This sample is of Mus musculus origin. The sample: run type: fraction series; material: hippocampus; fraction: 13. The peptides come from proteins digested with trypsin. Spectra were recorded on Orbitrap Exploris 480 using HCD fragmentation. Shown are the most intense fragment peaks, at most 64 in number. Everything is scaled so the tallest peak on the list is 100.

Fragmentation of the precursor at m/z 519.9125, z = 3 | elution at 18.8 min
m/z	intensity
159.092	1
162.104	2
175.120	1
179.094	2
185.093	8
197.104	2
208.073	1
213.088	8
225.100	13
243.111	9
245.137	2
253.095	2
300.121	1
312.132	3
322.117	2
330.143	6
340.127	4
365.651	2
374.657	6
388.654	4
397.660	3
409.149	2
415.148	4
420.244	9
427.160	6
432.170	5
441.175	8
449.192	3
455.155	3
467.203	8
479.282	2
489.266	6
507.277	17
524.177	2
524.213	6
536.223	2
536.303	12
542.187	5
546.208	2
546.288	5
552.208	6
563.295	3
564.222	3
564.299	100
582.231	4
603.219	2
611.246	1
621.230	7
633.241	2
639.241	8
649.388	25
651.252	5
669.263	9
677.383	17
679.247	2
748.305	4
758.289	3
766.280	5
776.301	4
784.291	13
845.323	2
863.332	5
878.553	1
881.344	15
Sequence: (+304.21)-DSGIPDSDHSHS
How sure: almost certain
Molecular formula: C57[13C]7H97N17[15N]2O26; Precursor mass error: +8.3 ppm; Share of listed intensity explained: 82%; From protein: Leucine-rich repeat transmembrane protein FLRT3 (Flrt3, Q8BGT1); Residues: 638-649; Precursor neutral mass: 1556.716 Da
Ions assigned:
159.092	1	?
162.104	2	?
175.120	1	?
179.094	2	?
185.093	8	int. PD-CO
197.104	2	?
208.073	1	?
213.088	8	int. PD
225.100	13	y2-H2O
243.111	9	y2
245.137	2	?
253.095	2	int. DH
300.121	1	int. PDS
312.132	3	y3-H2O
322.117	2	int. SDH-H2O
330.143	6	y3
340.127	4	int. SDH
365.651	2	?
374.657	6	?
388.654	4	?
397.660	3	?
409.149	2	?
415.148	4	int. PDSD
420.244	9	b1
427.160	6	int. SDHS
432.170	5	y8-H2O 2+
441.175	8	y8 2+
449.192	3	y4-H2O
455.155	3	int. DSDH
467.203	8	y4
479.282	2	a2
489.266	6	b2-H2O
507.277	17	b2
524.177	2	?
524.213	6	?
536.223	2	?
536.303	12	a3
542.187	5	?
546.208	2	?
546.288	5	b3-H2O
552.208	6	int. PDSDH
563.295	3	?
564.222	3	y5-H2O
564.299	100	b3
582.231	4	y5
603.219	2	?
611.246	1	?
621.230	7	?
633.241	2	?
639.241	8	int. PDSDHS
649.388	25	a4
651.252	5	y6-H2O
669.263	9	y6
677.383	17	b4
679.247	2	?
748.305	4	?
758.289	3	?
766.280	5	y7-H2O
776.301	4	?
784.291	13	y7
845.323	2	?
863.332	5	y8-H2O
878.553	1	?
881.344	15	y8